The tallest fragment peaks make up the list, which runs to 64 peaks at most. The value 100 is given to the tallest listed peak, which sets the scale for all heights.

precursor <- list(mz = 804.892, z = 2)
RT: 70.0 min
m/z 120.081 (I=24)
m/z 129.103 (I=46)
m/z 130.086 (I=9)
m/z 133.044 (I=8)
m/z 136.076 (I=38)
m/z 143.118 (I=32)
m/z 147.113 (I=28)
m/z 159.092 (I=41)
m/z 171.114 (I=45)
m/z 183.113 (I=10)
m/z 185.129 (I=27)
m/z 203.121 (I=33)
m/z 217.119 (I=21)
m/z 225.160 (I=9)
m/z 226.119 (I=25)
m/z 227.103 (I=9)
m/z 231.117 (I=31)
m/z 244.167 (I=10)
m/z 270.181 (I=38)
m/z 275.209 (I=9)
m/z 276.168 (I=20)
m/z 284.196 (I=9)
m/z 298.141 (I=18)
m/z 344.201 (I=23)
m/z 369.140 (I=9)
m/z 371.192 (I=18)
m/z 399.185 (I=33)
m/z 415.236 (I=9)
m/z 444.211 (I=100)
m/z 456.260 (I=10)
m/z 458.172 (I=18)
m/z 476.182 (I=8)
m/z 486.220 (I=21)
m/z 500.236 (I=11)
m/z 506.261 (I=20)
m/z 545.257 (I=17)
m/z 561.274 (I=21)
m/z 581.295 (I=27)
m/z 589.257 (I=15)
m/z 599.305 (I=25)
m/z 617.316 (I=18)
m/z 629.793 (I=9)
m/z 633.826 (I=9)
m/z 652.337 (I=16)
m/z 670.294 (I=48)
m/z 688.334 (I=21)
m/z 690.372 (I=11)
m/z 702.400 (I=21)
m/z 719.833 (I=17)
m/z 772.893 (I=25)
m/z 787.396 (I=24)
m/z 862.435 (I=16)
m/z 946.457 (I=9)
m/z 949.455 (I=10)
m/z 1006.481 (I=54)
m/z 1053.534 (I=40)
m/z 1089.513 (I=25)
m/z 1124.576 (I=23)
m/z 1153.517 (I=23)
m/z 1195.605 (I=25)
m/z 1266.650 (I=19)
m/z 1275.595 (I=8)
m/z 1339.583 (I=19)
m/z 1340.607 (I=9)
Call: GIVWM(+15.99)GSC(+57.02)PSGWKK (very strong, 99%)
Modified residues: oxidation on M5 and carbamidomethylation on C8
Calculated monoisotopic mass: 1607.7589 Da
Explained intensity: 37%
Measured neutral mass: 1607.769 Da
Specificity: one end was not made by the enzyme
Peak labels: 129.103 [y1-H2O+], 130.086 [y1-NH3+], 133.044 [immonium C(cam)], 143.118 [a2+], 147.113 [y1+], 159.092 [immonium W], 171.114 [b2+], 270.181 [b3+], 275.209 [y2+], 456.260 [b4+], 670.294 [y11++], 702.400 [y6+], 719.833 [y12++], 772.893 [precursor-CH4SO++], 862.435 [y7+], 949.455 [y8+], 1006.481 [y9+], 1089.513 [y10-CH4SO+], 1153.517 [y10+], 1275.595 [y11-CH4SO+], 1339.583 [y11+]

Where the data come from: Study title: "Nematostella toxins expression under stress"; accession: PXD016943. Species sampled: Nematostella vectensis. Conditions of this sample: material: whole polyps (3 females pooled); strain: North Carolina population; treatment: control (20 °C, normal conditions). The sample was digested using trypsin. Note that the data were acquired on Q Exactive with HCD fragmentation.